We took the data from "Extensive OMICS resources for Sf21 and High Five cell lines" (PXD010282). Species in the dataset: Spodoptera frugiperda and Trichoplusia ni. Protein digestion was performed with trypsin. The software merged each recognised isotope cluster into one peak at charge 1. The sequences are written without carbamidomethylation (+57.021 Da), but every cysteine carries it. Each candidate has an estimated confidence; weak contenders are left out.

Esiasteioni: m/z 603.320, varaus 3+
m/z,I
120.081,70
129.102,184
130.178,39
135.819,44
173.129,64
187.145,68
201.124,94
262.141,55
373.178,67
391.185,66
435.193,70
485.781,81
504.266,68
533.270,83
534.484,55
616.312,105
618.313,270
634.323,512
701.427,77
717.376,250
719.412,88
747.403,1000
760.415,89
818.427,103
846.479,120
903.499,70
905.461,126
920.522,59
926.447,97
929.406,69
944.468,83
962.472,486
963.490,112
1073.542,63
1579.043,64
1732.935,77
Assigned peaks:
- y2 +DK, 262.141
- y3 +E, 391.185
- y4 +I, 504.266
- y5 +N, 618.313
- y6 +V, 717.376
- y7 +T, 818.427
- y8 +S, 905.461
- y9 +G, 962.472
- b5, 533.270
- b6 +T, 634.323
- b7 +I, 747.403
- b8 +V, 846.479
- b9 +G, 903.499
- y1-H2O, 129.102
- y3-H2O, 373.178
- y9-H2O, 944.468
- b6-H2O, 616.312
- b11-H2O, 1073.542
- a7, 719.412
- int(TV-CO), 173.129
- int(TV), 201.124
- immonium F, 120.081
Match: KAFGETIVGSTVNIEDK (99%)
Modifications: none | Backbone bonds with an ion: 11 of 16 | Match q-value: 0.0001 | Protein: Pseudouridylate synthase 7 homolog (LOC113495350, A0A7E5VNC8) | Protein's organism: Trichoplusia ni | Neutral mass: 1806.938 Da